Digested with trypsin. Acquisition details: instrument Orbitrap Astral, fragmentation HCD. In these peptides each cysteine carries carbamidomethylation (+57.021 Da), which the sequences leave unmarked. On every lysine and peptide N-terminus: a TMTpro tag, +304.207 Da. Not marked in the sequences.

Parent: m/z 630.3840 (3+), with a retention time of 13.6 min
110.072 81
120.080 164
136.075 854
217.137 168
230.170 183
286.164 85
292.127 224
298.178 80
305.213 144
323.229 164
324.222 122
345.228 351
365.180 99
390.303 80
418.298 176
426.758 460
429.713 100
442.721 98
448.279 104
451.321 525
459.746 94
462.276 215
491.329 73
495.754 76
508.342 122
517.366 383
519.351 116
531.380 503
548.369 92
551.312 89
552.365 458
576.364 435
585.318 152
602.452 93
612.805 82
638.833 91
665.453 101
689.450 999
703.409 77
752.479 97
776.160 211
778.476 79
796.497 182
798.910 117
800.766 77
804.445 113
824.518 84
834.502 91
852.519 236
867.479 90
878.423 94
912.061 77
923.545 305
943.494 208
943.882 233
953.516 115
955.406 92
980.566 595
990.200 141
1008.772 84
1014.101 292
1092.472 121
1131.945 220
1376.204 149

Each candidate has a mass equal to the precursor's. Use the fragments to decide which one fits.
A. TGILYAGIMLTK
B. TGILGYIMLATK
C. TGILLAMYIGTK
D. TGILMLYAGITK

A, peptide TGILYAGIMLTK. Matched b and y fragment ions: 9 for A, 4 for B, 4 for C and 5 for D.

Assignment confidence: 0.99
Assigned peaks: y1+ at 451.321, y2+ at 552.365, y3+ at 665.453, y4+ at 796.497, b3+ at 576.364, b4+ at 689.450, b5+ at 852.519, b6+ at 923.545, b7+ at 980.566, y3-H2O++ at 324.222, y4-H2O+ at 778.476, b5-H2O+ at 834.502, a3+ at 548.369, a5+ at 824.518, int. YAG at 292.127, immonium Y at 136.075, cleaved tag at 305.213